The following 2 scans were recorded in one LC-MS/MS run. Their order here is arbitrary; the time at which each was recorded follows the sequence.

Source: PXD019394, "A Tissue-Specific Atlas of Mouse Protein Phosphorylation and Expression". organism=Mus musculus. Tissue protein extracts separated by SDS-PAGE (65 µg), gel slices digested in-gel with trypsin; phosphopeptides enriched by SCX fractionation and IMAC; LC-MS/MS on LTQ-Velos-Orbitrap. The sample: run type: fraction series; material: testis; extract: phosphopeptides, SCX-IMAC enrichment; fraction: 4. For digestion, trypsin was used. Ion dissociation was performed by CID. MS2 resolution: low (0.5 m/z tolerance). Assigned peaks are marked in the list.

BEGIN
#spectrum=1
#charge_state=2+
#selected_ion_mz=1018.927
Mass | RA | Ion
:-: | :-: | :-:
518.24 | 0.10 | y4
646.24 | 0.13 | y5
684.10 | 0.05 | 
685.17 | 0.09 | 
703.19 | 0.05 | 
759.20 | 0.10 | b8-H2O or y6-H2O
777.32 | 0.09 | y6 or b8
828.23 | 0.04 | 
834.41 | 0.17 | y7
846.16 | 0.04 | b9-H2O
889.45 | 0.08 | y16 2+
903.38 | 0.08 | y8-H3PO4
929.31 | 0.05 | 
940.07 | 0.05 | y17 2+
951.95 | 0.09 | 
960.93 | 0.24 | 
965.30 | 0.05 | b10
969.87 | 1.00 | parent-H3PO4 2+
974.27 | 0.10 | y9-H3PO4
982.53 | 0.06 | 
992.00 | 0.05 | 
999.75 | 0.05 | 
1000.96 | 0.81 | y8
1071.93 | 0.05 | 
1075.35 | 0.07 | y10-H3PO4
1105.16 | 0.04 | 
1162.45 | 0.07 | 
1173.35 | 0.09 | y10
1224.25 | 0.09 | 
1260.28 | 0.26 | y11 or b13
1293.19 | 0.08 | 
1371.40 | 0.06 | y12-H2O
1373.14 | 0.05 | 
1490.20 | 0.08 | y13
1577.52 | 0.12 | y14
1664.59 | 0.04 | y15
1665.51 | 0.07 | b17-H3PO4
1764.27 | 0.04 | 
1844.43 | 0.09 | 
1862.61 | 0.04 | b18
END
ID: SATLSSTESTAS[Phospho]GMQDEVR (90%) or SATLSSTEST[Phospho]ASGMQDEVR (5%)
RT: 37.4 min

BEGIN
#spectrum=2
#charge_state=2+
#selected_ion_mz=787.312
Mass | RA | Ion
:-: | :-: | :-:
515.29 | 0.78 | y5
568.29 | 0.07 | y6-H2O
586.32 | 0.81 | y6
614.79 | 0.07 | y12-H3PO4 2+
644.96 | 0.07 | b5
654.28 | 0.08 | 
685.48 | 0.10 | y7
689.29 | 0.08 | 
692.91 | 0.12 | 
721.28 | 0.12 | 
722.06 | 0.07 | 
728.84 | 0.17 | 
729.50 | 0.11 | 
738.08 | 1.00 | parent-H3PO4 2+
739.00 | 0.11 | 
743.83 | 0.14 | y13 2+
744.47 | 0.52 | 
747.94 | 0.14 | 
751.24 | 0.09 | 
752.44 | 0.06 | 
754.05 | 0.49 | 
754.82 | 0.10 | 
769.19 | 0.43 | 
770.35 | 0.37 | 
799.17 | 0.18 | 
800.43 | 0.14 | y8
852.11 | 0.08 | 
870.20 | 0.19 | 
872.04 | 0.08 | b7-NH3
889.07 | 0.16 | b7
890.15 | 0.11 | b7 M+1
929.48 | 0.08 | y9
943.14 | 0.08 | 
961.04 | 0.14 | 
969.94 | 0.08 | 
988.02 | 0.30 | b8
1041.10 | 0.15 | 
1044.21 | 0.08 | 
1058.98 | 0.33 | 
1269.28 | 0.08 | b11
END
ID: SC[Carbamidomethyl]S[Phospho]DDEDVAPLSAK (85%) or S[Phospho]C[Carbamidomethyl]SDDEDVAPLSAK (5%)
RT: 34.1 min